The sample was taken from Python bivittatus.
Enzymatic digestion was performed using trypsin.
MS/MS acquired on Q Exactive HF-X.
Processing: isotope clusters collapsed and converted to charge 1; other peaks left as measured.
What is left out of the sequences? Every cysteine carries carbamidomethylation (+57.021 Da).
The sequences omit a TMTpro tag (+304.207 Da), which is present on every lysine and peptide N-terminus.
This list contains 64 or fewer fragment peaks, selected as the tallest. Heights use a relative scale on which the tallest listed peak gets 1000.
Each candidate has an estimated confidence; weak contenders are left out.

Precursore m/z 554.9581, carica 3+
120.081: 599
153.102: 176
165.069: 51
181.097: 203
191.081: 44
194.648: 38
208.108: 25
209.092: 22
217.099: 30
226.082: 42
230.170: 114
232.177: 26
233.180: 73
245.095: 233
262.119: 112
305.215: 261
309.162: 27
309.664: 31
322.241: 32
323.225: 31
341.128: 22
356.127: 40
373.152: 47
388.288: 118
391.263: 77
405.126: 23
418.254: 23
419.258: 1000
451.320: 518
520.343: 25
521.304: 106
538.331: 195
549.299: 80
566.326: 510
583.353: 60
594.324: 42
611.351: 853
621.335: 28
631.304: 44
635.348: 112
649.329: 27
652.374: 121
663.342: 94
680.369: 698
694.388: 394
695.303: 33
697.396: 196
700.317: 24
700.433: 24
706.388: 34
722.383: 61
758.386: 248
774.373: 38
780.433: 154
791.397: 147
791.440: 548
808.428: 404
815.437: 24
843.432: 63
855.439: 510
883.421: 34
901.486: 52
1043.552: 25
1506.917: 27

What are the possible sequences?
NFNQPM[+15.9949]CK (near certain, 99%)

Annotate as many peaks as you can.
b1 419.26
y2 611.35
b3 680.37
imm. F 120.08
y4-CH4SO 791.44
y1 451.32
y4 855.44
b2 566.33
b4 808.43
y3-CH4SO 694.39
whole tag 305.22
y3 758.39
int. PM[+15.9949] 245.10
a2 538.33
a4 780.43
b4-NH3 791.40
a3 652.37
int. FN 262.12
b3-NH3 663.34
b2-NH3 549.30
a1 391.26
int. QPM[+15.9949] 373.15
y2-NH3 594.32
int. PM[+15.9949]-CO 217.10
int. PM[+15.9949]C 405.13

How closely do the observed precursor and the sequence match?
The m/z should be 554.9578 in theory, so the error is +0.6 ppm.